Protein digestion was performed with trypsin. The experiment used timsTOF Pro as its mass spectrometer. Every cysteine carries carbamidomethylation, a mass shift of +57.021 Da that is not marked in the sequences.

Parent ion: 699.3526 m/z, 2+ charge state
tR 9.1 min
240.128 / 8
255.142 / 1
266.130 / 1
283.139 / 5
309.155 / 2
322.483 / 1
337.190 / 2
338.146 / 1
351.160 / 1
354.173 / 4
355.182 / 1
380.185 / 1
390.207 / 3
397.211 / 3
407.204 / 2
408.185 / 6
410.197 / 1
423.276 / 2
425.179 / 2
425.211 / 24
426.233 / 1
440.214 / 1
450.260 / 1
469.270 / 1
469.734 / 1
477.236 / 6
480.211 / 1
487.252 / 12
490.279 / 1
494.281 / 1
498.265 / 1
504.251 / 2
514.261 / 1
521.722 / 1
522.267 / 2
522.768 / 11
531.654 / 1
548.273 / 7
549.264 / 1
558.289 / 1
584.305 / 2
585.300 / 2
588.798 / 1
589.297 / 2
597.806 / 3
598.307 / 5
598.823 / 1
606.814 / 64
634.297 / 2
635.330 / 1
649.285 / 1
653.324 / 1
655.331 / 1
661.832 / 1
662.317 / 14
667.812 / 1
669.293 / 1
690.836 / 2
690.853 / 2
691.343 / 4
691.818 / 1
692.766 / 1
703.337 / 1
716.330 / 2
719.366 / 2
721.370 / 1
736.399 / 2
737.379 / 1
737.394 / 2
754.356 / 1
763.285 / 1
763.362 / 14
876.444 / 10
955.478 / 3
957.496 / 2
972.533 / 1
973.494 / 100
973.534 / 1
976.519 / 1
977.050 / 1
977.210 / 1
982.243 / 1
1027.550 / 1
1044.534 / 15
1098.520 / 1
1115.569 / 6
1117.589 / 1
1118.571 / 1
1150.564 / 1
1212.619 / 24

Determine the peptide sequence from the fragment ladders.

The neutral mass calculated from the precursor m/z 699.3526 and charge 2+ is 1396.691 Da.

y-ion series, C-terminus onward, starting at 19.018 (water plus a proton):
y(n) 390.207: +371.189 = an unread stretch
y(n) 477.236: +87.029 = S
y(n) 548.273: +71.037 = A
y(n) 662.317: +114.044 = N
y(n) 763.362: +101.045 = T
y(n) 876.444: +113.082 = L/I
y(n) 973.494: +97.050 = P
y(n) 1044.534: +71.040 = A
y(n) 1115.569: +71.035 = A
y(n) 1212.619: +97.050 = P
Subtract the last y ion from the whole peptide (MH+): 185.08 = tentatively A + N, or G + Q, order unknown

b series, N-terminal residue first, counted from a proton (1.007):
b(n) 283.139: +282.132 = an unread stretch
b(n) 354.173: +71.034 = A
b(n) 425.211: +71.038 = A
b(n) 522.267: +97.056 = P

These singly charged ions give only part of the sequence: [185.08 Da]PAAPLTNAS[371.189 Da]. L is written for L/I.

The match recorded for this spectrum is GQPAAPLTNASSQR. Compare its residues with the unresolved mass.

GQ accounts for the 185.08 gap (calc. 185.080).
SQR accounts for the 371.189 gap (calc. 371.192).
The whole peptide comes to 1396.706 Da, against 1396.691 measured.

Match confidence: very high
Peaks accounted for: 390.207 y3; 477.236 y4; 548.273 y5; 662.317 y6; 763.362 y7; 876.444 y8; 973.494 y9; 487.252 y9^2; 1044.534 y10; 522.768 y10^2; 1115.569 y11; 558.289 y11^2; 1212.619 y12; 606.814 y12^2; 283.139 b3; 354.173 b4; 425.211 b5; 522.267 b6; 955.478 y9-18; 514.261 y10-17^2; 597.806 y12-18^2; 598.307 y12-17^2; 661.832 y13-18^2; 407.204 b5-18; 408.185 b5-17; 504.251 b6-18; 719.366 b8-17; 255.142 a3; 690.836 prec-17^2; 426.233 internal PLTN